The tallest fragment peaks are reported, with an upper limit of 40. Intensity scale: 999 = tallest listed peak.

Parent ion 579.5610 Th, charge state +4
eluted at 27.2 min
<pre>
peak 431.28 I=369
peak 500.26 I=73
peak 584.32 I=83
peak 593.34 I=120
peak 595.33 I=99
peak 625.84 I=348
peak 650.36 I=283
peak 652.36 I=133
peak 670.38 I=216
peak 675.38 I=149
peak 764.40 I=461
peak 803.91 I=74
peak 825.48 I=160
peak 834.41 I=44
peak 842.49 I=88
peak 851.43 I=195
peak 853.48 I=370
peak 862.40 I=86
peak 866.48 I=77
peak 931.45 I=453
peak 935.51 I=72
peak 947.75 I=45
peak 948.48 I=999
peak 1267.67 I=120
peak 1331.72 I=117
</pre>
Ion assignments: 593.34 -> y5; 625.84 -> b12-H2O²⁺; 650.36 -> y6; 675.38 -> b13-H2O²⁺; 764.40 -> y7; 834.41 -> y8-NH3; 851.43 -> y8; 866.48 -> y16²⁺; 931.45 -> y9-NH3; 948.48 -> y9
Peptide matches:
1. QSSLPARKDTIAVPSNGYAAIR [90%]
Elemental formula: C100H167N31O32 | Bonds covered: 6 of 21 | Source protein: Laccase BP76 (A0A0S3AND7) | Neutral mass: 2314.215 Da | Order not shown by the fragments: Q1-A6, R7-V13, Y18-R22

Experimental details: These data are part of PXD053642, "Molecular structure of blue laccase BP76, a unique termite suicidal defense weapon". The sample comes from Neocapritermes taracua. Recorded for this sample: material: purified blue laccase BP76 protein; extract: LysC and trypsin digest. Digested with trypsin. The data come from timsTOF SCP.